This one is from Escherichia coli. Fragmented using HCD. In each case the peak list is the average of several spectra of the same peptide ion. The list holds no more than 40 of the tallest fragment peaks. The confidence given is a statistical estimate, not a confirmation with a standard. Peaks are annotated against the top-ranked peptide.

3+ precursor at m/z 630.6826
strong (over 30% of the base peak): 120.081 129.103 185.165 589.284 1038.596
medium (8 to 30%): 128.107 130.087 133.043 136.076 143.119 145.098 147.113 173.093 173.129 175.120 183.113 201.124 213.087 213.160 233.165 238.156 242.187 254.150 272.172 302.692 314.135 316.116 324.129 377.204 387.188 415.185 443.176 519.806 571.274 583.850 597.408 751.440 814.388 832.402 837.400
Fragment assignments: {"y(1)-H2O": 129.10, "y(1)-NH3": 130.09, "Imm-Y": 136.08, "y(1)": 147.11, "a(2)": 185.17, "b(2)": 213.16, "y(2)-H2O": 242.19, "y(7)": 751.44}
Putative IDs: {"IVAGDNVIGQTASGAYILK": "60%"}